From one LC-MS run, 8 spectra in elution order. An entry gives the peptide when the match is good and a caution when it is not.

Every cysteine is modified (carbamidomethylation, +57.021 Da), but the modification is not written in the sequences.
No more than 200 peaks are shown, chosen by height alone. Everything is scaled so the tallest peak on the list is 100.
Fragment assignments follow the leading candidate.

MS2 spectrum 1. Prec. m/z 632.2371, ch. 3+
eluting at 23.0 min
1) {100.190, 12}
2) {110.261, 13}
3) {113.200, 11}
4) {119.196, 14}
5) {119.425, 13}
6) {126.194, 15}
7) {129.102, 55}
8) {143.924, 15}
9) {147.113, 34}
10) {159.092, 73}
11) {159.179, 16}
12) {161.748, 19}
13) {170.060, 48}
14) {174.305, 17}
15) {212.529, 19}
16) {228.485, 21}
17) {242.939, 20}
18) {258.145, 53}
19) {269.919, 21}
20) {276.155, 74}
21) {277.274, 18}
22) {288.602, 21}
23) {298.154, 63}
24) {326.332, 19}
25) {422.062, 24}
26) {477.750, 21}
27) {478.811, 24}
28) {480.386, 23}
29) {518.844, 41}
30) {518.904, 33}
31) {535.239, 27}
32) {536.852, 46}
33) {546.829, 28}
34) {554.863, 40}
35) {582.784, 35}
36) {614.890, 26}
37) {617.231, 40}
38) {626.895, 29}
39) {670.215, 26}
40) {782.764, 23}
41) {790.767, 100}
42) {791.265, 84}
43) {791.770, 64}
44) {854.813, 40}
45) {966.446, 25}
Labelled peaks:
y1-H2O: 129.10
y1: 147.11
immonium W: 159.09
y2-H2O: 258.15
y2: 276.16
b2-NH3: 298.15
y5: 535.24
y14^2: 790.77
y14^2 isotope: 791.27
y14^2 2nd isotope: 791.77
y15^2: 854.81
Candidate sequences:
* WKCDGDHDCADGSDEK | probable

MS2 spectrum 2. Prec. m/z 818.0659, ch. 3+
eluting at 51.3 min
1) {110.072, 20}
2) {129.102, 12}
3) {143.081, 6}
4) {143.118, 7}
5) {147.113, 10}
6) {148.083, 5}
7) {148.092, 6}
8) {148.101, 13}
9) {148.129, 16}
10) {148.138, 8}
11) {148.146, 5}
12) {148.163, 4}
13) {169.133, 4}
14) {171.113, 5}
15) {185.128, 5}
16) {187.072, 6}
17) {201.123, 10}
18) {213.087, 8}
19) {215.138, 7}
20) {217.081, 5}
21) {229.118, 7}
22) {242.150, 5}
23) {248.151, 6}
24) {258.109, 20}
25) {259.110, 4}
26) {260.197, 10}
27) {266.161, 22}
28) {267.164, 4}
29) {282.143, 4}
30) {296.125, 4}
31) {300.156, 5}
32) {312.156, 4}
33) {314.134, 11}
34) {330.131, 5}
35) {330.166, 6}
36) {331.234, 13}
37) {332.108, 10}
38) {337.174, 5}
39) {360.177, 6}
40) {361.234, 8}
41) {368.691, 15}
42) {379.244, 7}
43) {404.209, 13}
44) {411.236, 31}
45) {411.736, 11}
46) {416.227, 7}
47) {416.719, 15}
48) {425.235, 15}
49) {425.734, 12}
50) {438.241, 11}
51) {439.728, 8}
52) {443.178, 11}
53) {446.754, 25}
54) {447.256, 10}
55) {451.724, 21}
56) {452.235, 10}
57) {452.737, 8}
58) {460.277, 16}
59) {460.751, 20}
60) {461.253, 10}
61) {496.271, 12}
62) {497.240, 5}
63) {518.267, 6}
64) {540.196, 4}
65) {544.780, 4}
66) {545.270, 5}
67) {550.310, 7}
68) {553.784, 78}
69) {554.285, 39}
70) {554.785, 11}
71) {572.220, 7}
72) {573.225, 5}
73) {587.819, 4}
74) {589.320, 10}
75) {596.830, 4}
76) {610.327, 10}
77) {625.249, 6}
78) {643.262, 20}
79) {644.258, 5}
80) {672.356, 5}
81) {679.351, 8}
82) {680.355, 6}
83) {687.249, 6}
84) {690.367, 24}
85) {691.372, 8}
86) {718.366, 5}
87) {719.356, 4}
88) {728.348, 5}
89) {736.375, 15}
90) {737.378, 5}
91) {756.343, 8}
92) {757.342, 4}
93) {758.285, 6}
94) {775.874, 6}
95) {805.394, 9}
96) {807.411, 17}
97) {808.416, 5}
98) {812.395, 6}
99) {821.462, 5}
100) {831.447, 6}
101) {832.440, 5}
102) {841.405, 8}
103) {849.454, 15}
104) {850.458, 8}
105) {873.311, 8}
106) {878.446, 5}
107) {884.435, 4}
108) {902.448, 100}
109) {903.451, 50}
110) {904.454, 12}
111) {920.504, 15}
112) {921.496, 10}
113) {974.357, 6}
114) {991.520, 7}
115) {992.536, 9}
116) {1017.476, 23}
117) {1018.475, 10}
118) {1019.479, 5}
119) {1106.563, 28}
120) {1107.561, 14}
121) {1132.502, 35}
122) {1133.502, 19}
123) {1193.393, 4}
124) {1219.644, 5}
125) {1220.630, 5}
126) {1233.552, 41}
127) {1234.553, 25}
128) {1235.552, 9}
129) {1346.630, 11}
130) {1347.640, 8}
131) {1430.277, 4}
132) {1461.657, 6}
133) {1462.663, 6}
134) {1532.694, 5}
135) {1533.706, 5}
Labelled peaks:
immonium H: 110.07
y1-H2O: 129.10
int. AA: 143.08
int. IG-CO: 143.12
y1: 147.11
int. IG: 171.11
int. LA: 185.13
int. EG: 187.07
int. DL-CO: 201.12
int. DP: 213.09
int. LT: 215.14
int. TD: 217.08
int. DL: 229.12
int. GLA: 242.15
b2-H2O: 248.15
int. AAD: 258.11
int. AAD isotope: 259.11
y2: 260.20
b2: 266.16
b2 isotope: 267.16
int. EGL-H2O: 282.14
int. PDT-H2O: 296.13
int. EGL: 300.16
int. DLT-H2O: 312.16
int. PDT: 314.13
int. EEA: 330.13
int. DLT: 330.17
y3: 331.23
int. TDD: 332.11
y6-NH3^2: 337.17
b7-NH3^2: 360.18
b3-H2O: 361.23
b7^2: 368.69
b3: 379.24
b8-H2O^2: 416.23
b8-NH3^2: 416.72
b8^2: 425.24
b8^2 isotope: 425.73
int. PDTE: 443.18
y8^2: 451.72
b9-NH3^2: 452.24
b9-NH3^2 isotope: 452.74
y4: 460.28
b9^2: 460.75
b9^2 isotope: 461.25
b10^2: 496.27
b11-H2O^2: 544.78
b11-NH3^2: 545.27
b5: 550.31
b11^2: 553.78
b11^2 isotope: 554.29
b11^2 2nd isotope: 554.79
int. PDTEE: 572.22
int. PDTEE isotope: 573.23
y5: 589.32
b12^2: 610.33
int. PDTEEA: 643.26
y6-H2O: 672.36
b6: 679.35
b6 isotope: 680.36
y6: 690.37
y6 isotope: 691.37
b14^2: 718.37
b7: 736.38
b7 isotope: 737.38
b15^2: 775.87
y7: 805.39
p-NH3^3: 812.40
a8: 821.46
b8-H2O: 831.45
b8-NH3: 832.44
b8: 849.45
b8 isotope: 850.46
y8-H2O: 884.44
y8: 902.45
y8 isotope: 903.45
y8 2nd isotope: 904.45
b9: 920.50
y9: 1017.48
y9 isotope: 1018.48
y9 2nd isotope: 1019.48
b11: 1106.56
b11 isotope: 1107.56
y10: 1132.50
y10 isotope: 1133.50
b12: 1219.64
y11: 1233.55
y11 isotope: 1234.55
y11 2nd isotope: 1235.55
y12: 1346.63
y12 isotope: 1347.64
y13: 1461.66
y13 isotope: 1462.66
y14: 1532.69
y14 isotope: 1533.71
Candidate sequences:
* HKIGNEGLAADLTDDPDTEEALK | confident

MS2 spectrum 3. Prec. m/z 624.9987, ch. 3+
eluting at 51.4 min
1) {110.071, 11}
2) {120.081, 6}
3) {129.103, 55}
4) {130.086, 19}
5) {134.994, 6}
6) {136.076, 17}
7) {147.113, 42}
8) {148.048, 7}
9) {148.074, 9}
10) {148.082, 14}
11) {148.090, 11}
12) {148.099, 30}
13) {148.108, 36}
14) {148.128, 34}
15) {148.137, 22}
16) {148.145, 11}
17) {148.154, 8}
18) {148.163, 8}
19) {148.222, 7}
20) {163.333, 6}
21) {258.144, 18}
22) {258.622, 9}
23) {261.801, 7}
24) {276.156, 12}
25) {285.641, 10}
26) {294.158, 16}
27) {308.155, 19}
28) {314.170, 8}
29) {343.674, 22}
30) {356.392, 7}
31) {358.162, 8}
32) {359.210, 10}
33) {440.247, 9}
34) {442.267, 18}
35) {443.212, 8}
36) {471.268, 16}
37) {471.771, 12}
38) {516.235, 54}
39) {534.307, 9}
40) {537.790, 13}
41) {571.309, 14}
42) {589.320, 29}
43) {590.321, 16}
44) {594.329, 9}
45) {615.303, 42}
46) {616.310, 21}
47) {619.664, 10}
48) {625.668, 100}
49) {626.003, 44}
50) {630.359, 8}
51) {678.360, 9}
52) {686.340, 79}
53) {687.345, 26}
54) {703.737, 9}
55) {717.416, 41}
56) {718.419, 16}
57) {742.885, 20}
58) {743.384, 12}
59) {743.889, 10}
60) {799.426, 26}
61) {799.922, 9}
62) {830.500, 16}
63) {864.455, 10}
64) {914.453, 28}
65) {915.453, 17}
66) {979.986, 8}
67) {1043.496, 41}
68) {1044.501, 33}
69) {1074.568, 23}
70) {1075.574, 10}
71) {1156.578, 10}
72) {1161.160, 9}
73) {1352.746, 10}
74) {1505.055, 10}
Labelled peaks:
y1-H2O: 129.10
y1-NH3: 130.09
y1: 147.11
y2-H2O: 258.14
b4^2: 258.62
y2: 276.16
b5^2: 308.16
int. AEI: 314.17
b6^2: 343.67
int. LDE: 358.16
y6^2: 359.21
int. EIKA: 442.27
int. AEIE: 443.21
y8-H2O^2: 471.27
y8-H2O^2 isotope: 471.77
b4: 516.24
y9^2: 537.79
y5-H2O: 571.31
y5: 589.32
y5 isotope: 590.32
y10^2: 594.33
b5: 615.30
b5 isotope: 616.31
b12^2: 678.36
b6: 686.34
b6 isotope: 687.35
y6: 717.42
y6 isotope: 718.42
b13^2: 742.89
b13^2 isotope: 743.38
b13^2 2nd isotope: 743.89
b7: 799.43
y7: 830.50
b8: 914.45
b8 isotope: 915.45
b9: 1043.50
b9 isotope: 1044.50
y9: 1074.57
y9 isotope: 1075.57
b10: 1156.58
Candidate sequences:
* RACQVALDEIKAEIEK | confident

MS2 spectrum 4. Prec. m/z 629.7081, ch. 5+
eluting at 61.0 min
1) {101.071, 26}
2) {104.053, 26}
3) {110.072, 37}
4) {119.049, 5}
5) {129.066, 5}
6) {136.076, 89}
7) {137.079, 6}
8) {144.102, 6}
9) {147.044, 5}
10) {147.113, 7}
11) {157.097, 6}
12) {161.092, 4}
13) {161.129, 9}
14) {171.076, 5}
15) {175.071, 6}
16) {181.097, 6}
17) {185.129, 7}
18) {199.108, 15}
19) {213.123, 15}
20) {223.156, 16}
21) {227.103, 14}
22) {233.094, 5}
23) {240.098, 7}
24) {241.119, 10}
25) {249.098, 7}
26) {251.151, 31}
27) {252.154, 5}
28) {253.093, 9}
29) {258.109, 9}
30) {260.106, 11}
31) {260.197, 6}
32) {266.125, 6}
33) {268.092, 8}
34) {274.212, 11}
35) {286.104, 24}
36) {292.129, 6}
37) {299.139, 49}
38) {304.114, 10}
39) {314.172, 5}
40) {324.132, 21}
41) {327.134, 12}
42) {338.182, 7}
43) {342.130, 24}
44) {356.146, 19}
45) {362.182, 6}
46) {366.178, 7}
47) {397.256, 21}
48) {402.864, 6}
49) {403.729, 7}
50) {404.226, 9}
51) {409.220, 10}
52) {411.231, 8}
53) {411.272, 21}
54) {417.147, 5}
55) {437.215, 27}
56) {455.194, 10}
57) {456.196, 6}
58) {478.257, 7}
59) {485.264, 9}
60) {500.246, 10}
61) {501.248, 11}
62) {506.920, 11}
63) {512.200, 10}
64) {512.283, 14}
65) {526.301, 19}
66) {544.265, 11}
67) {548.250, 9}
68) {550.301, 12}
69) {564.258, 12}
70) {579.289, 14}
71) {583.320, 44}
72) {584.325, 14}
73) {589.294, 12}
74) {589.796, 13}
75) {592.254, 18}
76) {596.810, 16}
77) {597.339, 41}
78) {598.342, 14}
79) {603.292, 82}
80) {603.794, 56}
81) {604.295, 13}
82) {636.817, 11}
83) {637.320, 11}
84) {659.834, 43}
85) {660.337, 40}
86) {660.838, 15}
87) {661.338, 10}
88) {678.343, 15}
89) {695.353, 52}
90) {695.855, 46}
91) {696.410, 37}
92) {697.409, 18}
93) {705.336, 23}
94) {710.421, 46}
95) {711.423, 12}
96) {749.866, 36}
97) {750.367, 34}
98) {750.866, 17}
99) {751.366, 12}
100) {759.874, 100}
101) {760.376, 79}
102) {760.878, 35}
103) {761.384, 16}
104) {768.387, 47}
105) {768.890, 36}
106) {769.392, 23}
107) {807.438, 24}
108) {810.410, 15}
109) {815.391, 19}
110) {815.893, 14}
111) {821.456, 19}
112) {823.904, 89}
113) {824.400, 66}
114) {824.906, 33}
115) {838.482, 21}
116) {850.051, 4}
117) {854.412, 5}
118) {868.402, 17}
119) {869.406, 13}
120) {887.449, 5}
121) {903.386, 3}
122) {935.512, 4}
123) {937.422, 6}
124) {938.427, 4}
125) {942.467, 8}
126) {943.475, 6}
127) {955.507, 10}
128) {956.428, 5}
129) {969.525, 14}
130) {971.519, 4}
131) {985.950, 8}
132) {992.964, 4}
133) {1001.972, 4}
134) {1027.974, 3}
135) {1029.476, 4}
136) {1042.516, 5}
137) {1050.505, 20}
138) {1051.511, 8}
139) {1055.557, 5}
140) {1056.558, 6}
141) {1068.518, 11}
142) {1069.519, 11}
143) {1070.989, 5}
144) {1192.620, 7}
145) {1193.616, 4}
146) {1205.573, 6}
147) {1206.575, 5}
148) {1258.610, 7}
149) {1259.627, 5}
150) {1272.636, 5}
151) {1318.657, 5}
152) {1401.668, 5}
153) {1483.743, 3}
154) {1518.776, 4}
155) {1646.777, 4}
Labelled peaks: none made
Candidate sequences: no reliable match

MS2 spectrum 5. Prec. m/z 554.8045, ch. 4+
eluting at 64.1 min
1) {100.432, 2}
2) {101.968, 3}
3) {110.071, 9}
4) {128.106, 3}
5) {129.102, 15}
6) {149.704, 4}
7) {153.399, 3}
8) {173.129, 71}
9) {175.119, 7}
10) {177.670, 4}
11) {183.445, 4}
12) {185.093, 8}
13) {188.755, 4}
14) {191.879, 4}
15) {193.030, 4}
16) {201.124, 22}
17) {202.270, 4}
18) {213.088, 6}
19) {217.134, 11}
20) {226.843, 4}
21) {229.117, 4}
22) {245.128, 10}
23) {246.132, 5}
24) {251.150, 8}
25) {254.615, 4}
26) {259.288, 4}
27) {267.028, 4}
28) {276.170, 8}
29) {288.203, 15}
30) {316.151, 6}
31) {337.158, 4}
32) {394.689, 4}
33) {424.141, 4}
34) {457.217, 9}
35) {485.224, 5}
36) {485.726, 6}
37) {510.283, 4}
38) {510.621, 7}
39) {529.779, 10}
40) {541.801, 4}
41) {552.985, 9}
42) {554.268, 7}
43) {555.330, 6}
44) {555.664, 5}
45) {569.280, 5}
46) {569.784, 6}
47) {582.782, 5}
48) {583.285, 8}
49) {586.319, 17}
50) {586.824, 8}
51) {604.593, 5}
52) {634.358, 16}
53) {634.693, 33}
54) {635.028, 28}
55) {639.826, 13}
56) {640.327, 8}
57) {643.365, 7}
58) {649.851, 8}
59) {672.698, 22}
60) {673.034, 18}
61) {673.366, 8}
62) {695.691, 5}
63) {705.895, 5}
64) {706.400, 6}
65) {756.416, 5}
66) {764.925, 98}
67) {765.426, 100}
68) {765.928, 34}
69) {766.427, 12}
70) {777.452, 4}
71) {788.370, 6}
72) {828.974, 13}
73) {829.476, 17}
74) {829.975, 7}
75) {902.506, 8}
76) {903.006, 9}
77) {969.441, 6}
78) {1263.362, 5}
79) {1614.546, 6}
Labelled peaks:
immonium H: 110.07
a2: 173.13
y1: 175.12
int. DP-CO: 185.09
b2: 201.12
int. DP: 213.09
int. PF-CO: 217.13
int. LD: 229.12
int. PF: 245.13
int. FK: 276.17
y2: 288.20
b3: 316.15
y12^3: 510.28
y12^3 isotope: 510.62
y8^2: 529.78
y13^3: 552.99
y9^2: 586.32
y9^2 isotope: 586.82
y15^3: 634.36
y15^3 isotope: 634.69
y15^3 2nd isotope: 635.03
y16^3: 672.70
y16^3 isotope: 673.03
y16^3 2nd isotope: 673.37
y12-NH3^2: 756.42
y12^2: 764.93
y12^2 isotope: 765.43
y12^2 2nd isotope: 765.93
y12^2 3rd isotope: 766.43
y13^2: 828.97
y13^2 isotope: 829.48
y13^2 2nd isotope: 829.98
y14^2: 902.51
y14^2 isotope: 903.01
Candidate sequences:
* SLDPFKPFIIFSNRHEIR | confident

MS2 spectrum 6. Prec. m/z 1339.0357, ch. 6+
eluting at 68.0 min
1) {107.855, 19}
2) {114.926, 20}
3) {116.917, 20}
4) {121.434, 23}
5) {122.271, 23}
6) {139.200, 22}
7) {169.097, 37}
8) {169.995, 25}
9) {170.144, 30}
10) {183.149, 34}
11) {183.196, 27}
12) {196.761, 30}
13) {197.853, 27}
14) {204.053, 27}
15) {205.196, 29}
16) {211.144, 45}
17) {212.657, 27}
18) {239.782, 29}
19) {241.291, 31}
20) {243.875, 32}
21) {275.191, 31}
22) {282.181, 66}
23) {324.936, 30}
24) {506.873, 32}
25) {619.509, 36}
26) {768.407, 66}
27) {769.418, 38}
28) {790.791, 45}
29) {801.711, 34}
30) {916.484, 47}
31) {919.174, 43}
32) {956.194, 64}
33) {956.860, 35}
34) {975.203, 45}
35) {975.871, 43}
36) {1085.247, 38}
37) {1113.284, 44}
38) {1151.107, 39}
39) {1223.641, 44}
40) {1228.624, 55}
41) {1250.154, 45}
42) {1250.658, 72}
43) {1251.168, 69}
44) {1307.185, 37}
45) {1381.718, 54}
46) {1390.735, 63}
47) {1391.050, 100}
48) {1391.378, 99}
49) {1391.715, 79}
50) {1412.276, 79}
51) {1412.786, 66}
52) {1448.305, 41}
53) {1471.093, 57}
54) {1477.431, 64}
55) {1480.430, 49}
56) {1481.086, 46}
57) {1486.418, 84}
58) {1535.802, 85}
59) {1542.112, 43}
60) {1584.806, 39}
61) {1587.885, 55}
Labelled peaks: none made
Candidate sequences: no confident match

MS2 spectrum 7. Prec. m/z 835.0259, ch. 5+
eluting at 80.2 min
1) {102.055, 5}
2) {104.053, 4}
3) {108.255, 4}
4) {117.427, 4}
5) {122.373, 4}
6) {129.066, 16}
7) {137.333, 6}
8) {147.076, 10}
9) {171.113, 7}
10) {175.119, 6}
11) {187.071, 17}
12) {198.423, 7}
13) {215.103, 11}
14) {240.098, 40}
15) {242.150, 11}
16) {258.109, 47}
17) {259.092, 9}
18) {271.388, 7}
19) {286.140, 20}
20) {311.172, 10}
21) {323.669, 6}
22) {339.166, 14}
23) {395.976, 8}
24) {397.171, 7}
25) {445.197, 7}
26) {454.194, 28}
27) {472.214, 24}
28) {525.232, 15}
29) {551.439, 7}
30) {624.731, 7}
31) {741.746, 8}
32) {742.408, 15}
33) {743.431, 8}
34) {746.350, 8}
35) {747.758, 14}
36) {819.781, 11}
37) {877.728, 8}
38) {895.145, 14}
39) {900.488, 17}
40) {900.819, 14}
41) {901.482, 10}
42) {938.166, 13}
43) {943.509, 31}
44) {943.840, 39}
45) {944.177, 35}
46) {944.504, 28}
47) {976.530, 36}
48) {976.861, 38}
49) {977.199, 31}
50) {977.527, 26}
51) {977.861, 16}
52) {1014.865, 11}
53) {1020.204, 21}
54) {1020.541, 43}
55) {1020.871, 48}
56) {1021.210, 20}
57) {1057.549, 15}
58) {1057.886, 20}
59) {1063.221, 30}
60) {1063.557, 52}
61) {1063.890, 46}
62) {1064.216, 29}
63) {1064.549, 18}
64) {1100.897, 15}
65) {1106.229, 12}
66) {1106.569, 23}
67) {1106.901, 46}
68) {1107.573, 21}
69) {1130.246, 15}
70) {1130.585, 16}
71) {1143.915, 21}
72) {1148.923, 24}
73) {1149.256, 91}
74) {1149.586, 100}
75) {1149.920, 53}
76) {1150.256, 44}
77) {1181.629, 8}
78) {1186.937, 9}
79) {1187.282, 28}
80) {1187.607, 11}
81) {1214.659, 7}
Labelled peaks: none made
Candidate sequences: unknown

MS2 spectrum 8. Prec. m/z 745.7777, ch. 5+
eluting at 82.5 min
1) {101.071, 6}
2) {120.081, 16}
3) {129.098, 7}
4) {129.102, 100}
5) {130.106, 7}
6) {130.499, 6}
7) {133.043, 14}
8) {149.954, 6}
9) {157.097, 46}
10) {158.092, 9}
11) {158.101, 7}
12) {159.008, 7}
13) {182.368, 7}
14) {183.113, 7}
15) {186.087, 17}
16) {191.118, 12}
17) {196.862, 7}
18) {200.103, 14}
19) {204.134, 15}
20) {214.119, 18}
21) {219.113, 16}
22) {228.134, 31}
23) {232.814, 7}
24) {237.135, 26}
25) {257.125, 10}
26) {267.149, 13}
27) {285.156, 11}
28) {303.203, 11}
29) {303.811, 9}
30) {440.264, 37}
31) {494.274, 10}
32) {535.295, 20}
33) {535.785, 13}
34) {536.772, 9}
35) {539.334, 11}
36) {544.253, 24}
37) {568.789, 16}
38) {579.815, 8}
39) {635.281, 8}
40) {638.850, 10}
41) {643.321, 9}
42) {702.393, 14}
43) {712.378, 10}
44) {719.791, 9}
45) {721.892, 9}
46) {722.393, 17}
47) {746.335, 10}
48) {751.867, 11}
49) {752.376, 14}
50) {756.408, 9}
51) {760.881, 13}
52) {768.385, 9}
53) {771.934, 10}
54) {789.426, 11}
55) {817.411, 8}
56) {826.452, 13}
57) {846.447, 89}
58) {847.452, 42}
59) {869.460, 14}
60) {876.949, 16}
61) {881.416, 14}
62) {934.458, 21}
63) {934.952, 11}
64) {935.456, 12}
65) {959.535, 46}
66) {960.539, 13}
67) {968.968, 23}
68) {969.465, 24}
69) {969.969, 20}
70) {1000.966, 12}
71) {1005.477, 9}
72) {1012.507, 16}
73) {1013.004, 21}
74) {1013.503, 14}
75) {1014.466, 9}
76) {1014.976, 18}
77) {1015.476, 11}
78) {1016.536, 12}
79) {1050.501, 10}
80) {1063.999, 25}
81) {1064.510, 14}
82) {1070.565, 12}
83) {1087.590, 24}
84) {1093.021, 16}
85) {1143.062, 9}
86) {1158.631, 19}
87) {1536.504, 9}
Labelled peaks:
immonium Q: 101.07
immonium F: 120.08
a2: 129.10
a2 isotope: 130.11
immonium C(cam): 133.04
b2: 157.10
int. NA-CO: 158.09
b2 isotope: 158.10
int. NA: 186.09
int. AF-CO: 191.12
int. AQ: 200.10
y2: 204.13
int. VN: 214.12
int. AF: 219.11
b3: 228.13
int. HV: 237.14
int. NAA: 257.13
int. VNA: 285.16
y3: 303.20
y4: 440.26
y10-H2O^2: 535.30
y10-NH3^2: 535.79
y5: 539.33
y11^2: 579.82
y6: 702.39
y14^2: 721.89
y7: 789.43
y8: 846.45
y8 isotope: 847.45
b8: 869.46
y9: 959.54
y9 isotope: 960.54
b18^2: 1012.51
b18^2 isotope: 1013.00
b18^2 2nd isotope: 1013.50
y10-NH3: 1070.57
y10: 1087.59
y11: 1158.63
Candidate sequences:
* GVAFFPLHIGDHVFIEEDCVVNAAQIGSYVHVGK | probable

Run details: The sample is from Homo sapiens. Structural study of the dynactin complex combining cryo-EM with crosslinking mass spectrometry to build models of the shoulder and pointed end. Purified dynactin was crosslinked with BS3, digested, and crosslinked peptides were enriched by strong cation exchange and size exclusion chromatography fractionation before LC-MS/MS; crosslinks support subunit assignment. Purified dynactin crosslinked with BS3, acetone precipitated, reduced, alkylated, Lys-C/trypsin digested; crosslinks enriched by SCX or peptide SEC fractionation; nanoLC on 50 cm EASY-Spray column, Orbitrap Fusion Lumos data-dependent acquisition. Sample details: run type: fraction series; material: purified dynactin complex from brain; treatment: BS3 crosslinking; dose: 1.5 mM BS3; time: 2 hours crosslinking at 4 °C; extract: strong cation exchange crosslink enrichment; fraction: SCX fractions 22-23. Proteolytic enzyme: trypsin. Instrument of acquisition: Orbitrap Fusion Lumos.